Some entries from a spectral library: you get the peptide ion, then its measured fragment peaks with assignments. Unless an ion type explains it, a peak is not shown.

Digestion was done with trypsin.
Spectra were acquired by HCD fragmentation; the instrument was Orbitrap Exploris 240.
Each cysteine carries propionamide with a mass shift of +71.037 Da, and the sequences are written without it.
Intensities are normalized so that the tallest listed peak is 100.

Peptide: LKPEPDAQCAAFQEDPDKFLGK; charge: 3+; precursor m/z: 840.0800
199.108 44 int PE-CO
204.134 29 y2
213.087 10 int PD
225.159 7 b2-NH3
227.102 56 int PE
242.186 41 b2
284.125 8 int PDA
317.218 14 y3
341.181 10 int PDK
402.734 15 y7++
412.182 16 int PDAQ
439.182 6 int PEPD
464.286 15 y4
488.250 6 int PDKF
527.253 5 b9++
580.287 7 y10-NH3++
586.227 6 int PDAQC
592.380 19 y5
601.335 9 int PDKFL
638.277 13 int PEPDAQ
657.263 6 int PDAQCA
662.339 9 y11++
759.687 14 y20+++
804.460 67 y7
820.387 8 y14++
919.487 18 y8
919.944 12 y16++
1016.972 5 y18-H2O++
1025.981 100 y18++
1030.523 6 y9-H2O
1048.531 26 y9
1081.995 5 y19-NH3++
1090.506 6 y19++
1130.523 8 y20-NH3++
1139.027 70 y20++
1159.557 15 y10-NH3
1176.589 15 y10
1195.572 15 b11
1323.656 26 y11
1342.633 6 b12
1394.689 17 y12
1465.731 10 y13
1639.779 10 y14
Posterior probability: 99%

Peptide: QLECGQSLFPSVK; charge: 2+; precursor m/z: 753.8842
214.155 38 a2
224.140 12 b2-H2O
225.123 14 b2-NH3
242.151 19 b2
360.131 13 int CGQ
371.191 12 b3
430.265 100 y4
577.333 26 y5
744.879 35 precursor-H2O++
777.450 22 y7
962.530 33 y9
1059.494 15 b9-H2O
1136.572 30 y10
1265.626 25 y11
Posterior probability: 99%